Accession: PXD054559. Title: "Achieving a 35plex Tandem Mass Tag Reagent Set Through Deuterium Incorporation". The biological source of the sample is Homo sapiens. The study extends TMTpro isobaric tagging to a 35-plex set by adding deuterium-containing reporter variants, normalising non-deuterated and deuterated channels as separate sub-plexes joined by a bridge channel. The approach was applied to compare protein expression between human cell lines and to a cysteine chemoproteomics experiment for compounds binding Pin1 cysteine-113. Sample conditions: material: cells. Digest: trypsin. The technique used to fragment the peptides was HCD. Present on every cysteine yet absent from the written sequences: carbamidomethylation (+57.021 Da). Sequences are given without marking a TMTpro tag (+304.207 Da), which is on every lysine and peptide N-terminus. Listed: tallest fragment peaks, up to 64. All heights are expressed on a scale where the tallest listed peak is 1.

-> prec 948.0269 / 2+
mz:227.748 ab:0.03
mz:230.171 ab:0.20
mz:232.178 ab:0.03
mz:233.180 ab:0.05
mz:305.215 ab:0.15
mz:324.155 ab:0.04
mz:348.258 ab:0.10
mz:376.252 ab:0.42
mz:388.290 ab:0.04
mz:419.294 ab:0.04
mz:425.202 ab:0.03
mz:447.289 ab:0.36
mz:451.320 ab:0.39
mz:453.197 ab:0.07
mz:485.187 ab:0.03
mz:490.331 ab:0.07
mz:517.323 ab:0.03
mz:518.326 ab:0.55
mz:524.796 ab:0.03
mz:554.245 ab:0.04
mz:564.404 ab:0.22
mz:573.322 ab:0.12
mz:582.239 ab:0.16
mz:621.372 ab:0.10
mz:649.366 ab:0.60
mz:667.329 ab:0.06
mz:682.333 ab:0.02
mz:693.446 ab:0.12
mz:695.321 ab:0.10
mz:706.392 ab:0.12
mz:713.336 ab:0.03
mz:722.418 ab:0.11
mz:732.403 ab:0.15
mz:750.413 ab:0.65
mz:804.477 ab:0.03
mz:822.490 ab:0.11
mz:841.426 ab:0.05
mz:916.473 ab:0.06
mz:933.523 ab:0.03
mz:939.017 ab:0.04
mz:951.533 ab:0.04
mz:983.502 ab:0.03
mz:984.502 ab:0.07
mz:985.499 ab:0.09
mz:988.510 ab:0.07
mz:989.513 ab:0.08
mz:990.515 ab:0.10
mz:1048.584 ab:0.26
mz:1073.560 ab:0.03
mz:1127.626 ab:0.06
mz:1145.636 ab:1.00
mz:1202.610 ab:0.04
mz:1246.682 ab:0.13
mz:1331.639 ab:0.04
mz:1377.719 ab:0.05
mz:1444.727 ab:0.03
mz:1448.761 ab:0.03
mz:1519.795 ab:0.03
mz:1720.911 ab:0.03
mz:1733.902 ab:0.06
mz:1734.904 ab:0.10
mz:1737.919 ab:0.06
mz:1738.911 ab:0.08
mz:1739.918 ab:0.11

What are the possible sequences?
1) AAAMTPPEEELK (prob. 99%)

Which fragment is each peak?
y1 = 451.320; y2 = 564.404; y3 = 693.446; y4 = 822.490; y5 = 951.533; y6 = 1048.584; y6^2+ = 524.796; y7 = 1145.636; y7^2+ = 573.322; y8 = 1246.682; y9 = 1377.719; y10 = 1448.761; y11 = 1519.795; b1 = 376.252; b2 = 447.289; b3 = 518.326; b4 = 649.366; b5 = 750.413; b8 = 1073.560; b9 = 1202.610; b10 = 1331.639; b11 = 1444.727; y4-H2O = 804.477; y5-H2O = 933.523; y7-H2O = 1127.626; b5-H2O = 732.403; a1 = 348.258; a2 = 419.294; a3 = 490.331; a4 = 621.372; a5 = 722.418; p-H2O^2+ = 939.017; internal PPE = 324.155; internal TPPE = 425.202; internal PPEE = 453.197; internal PEEE = 485.187; internal PPEEE = 582.239; internal PPEEEL = 695.321; tag ion = 305.215

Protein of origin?
Rab3 GTPase-activating protein catalytic subunit (RAB3GAP1, Q15042), residues 904 to 915.

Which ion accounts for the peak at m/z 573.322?
The ion y7^2+ accounts for m/z 573.322: the last 7 residues (PPEEELK), charge 2+.